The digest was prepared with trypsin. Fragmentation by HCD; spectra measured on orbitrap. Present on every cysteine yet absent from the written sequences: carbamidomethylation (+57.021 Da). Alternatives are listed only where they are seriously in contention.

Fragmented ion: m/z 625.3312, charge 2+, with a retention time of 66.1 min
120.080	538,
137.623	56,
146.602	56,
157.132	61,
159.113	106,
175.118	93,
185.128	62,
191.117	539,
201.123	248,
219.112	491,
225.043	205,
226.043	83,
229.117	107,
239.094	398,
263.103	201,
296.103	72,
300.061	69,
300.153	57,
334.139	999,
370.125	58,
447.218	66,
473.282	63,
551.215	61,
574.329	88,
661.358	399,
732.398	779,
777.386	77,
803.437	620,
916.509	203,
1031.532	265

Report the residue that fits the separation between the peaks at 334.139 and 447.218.
The match is leucine or isoleucine (L/I): gap 113.079, residue mass 113.084.

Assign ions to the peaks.
m/z 334.139: b3
m/z 732.398: y7
m/z 803.437: y8
m/z 191.117: a2
m/z 120.080: Imm-F
m/z 219.112: b2
m/z 661.358: y6
m/z 1031.532: y10
m/z 201.123: int DL-CO
m/z 916.509: y9
m/z 263.103: int FD
m/z 229.117: int DL
m/z 175.118: y1
m/z 574.329: y5
m/z 447.218: b4
m/z 473.282: y4
m/z 185.128: int LA
m/z 157.132: int LA-CO
m/z 300.153: int DLA

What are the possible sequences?
AFDLAASTANLR [0.99]

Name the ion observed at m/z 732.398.
m/z 732.398 is labelled y7, which refers to the last 7 residues (ASTANLR), charge 1+.